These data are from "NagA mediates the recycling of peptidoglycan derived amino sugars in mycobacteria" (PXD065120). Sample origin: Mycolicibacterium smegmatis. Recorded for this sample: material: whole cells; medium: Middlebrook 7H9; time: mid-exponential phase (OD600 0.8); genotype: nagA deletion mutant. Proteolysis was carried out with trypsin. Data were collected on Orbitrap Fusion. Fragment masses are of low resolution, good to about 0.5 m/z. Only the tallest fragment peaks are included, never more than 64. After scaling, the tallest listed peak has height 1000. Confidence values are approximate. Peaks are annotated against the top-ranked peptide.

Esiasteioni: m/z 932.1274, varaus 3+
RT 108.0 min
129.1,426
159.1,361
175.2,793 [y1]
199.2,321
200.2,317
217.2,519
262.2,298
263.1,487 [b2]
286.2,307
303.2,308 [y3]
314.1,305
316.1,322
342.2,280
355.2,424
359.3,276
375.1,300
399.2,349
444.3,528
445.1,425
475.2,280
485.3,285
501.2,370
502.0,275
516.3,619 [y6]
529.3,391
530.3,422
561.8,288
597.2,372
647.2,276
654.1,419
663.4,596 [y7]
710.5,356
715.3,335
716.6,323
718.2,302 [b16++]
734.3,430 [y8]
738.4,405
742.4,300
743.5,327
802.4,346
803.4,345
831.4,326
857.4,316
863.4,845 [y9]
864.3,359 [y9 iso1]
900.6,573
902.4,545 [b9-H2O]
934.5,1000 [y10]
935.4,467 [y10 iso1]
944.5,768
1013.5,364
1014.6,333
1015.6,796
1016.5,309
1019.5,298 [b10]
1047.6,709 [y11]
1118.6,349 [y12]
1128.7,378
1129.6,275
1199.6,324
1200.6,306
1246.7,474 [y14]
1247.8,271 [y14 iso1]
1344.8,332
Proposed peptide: M(ox)DIDGTTAVVTGGGSGIGAALAEAFAAAGAR
P(correct): 90%
PTMs: oxidation on M1; Monoisotopic mass: 2793.3603 Da; Precursor error: +0.0 ppm; Share of listed intensity explained: 34%; Cleavages seen: 13 of 30; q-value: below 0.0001; Protein's organism: Mycolicibacterium smegmatis